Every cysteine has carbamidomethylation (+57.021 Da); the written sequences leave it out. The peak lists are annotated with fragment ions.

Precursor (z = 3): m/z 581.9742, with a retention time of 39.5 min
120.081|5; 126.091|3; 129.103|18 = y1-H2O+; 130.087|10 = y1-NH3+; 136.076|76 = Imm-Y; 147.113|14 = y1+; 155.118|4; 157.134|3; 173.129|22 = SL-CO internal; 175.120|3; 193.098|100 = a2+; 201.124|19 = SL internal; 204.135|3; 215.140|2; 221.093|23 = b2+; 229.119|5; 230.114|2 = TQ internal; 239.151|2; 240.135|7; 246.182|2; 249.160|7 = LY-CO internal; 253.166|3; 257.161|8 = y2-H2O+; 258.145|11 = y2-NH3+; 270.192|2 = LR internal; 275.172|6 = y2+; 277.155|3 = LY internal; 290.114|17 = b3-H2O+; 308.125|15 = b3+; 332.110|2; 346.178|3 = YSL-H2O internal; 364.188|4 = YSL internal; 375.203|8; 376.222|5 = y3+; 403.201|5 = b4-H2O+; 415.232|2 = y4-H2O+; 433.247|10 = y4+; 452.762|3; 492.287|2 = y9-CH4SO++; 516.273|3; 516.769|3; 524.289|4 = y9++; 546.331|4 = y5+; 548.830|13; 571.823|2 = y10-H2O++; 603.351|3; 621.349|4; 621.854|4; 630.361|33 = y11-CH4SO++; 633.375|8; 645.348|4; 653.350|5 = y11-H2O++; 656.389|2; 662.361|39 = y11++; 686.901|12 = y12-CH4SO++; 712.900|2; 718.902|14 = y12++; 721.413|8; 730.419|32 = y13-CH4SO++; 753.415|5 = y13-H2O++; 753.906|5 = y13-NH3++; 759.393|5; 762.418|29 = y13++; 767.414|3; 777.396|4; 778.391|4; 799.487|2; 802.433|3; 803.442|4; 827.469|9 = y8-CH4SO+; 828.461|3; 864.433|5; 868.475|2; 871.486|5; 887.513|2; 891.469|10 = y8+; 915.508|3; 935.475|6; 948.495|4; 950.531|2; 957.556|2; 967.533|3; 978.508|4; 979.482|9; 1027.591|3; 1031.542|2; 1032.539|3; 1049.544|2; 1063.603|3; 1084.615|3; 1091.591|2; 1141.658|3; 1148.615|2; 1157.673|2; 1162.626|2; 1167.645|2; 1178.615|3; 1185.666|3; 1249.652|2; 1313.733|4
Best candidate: GYSLYLRPTM(ox)IGTQK [0.99]
Mods: oxidation on M10
Precursor error: -1.0 ppm
Explained intensity: 72%
Bond coverage: 10 of 14
From protein: Branched-chain-amino-acid aminotransferase (FUG_LOCUS187972, A0A2H3FCL3)
Species: Gibberella zeae

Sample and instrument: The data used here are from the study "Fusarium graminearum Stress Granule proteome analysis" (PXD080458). Organism(s): Fusarium graminearum. Digestion was done with trypsin. Data were collected on Q Exactive.